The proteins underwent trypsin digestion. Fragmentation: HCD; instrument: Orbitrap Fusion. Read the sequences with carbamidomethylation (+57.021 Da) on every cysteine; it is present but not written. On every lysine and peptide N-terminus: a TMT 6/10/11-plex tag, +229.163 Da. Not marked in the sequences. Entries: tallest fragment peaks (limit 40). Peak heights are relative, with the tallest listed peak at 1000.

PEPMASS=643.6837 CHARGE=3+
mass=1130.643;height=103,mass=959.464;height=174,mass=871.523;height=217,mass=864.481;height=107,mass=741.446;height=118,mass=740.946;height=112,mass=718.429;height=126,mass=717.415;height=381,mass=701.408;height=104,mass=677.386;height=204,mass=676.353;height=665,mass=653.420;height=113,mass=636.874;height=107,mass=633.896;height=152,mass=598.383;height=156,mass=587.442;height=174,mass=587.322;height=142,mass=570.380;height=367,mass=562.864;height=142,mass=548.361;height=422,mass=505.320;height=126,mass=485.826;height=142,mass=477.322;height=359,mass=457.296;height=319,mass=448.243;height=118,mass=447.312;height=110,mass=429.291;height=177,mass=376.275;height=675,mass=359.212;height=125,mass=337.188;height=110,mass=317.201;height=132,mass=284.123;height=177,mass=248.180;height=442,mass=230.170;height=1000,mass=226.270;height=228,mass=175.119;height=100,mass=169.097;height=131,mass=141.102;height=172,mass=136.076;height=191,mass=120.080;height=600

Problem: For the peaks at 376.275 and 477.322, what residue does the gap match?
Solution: Observed 101.047, residue mass 101.048, matched to threonine (T).

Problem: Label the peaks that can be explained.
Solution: {"y1": 376.275, "y2": 477.322, "y3": 548.361, "b2": 457.296, "b3": 570.380, "b4": 717.415, "b5": 864.481, "b4-CH4SO": 653.420, "imm(F)": 120.080, "cleaved tag": 230.170}

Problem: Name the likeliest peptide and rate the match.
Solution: NILM(+15.99)FTGETEATK (99%)

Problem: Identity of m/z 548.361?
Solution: The ion y3 gives the peak at m/z 548.361; it corresponds to the last 3 residues (ATK), charge 1+.

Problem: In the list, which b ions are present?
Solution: b2, b3, b4 and b5.

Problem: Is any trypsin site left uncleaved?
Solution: Missed cleavages: none.